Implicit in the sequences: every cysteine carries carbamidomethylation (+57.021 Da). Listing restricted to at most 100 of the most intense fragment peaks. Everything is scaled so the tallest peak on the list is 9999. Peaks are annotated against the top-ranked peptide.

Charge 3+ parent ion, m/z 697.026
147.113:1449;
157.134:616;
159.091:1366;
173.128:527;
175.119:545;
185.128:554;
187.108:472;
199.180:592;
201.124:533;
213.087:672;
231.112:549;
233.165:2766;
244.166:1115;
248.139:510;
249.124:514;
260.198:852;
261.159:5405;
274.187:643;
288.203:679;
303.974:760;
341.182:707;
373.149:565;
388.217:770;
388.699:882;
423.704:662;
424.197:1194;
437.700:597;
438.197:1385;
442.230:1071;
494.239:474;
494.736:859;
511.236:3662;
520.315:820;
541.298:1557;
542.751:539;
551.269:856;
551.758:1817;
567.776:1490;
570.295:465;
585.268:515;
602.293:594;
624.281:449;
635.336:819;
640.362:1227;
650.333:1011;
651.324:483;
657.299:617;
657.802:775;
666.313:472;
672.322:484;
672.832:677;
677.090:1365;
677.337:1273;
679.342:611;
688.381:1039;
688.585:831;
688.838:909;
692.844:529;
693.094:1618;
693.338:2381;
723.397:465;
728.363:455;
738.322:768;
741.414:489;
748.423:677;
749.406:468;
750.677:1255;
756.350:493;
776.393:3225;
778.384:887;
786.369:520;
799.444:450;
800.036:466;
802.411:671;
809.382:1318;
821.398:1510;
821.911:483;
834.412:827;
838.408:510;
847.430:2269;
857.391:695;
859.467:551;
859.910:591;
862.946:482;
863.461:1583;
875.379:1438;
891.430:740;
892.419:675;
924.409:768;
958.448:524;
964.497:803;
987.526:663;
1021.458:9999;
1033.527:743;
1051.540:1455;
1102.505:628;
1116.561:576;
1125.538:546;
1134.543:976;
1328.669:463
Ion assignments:
  147.113 y(1)+ +K
  388.217 y(4)+ +GPS
  679.342 y(6)+ +YQ
  776.393 y(7)+ +P
  388.699 y(7)++
  847.430 y(8)+ +A
  1033.527 y(10)+ +SV
  442.230 b(5)+
  541.298 b(6)+ +V
  640.362 b(7)+ +V
  741.414 b(8)+ +T
  666.313 y(12)-NH3++
  723.397 b(8)-H2O+
  159.091 imm. W
Proposed peptide: PSSAVVVTWESVAPYQGPSK - near certain
Modified residues: none | Matched intensity: 16% | Cleavages seen: 10 of 19 | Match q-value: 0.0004 | Source protein: Nidogen-1 (NID1, A6QNS6) | Protein positions: 149-168 | Taxon: Bos taurus | Observed mass: 2088.056 Da

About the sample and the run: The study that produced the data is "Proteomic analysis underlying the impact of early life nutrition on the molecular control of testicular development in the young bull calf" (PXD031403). The sample originates from Bos taurus. Conditions of this sample: material: testes parenchyma. Digested with trypsin. Fragmentation: HCD; instrument: Q Exactive.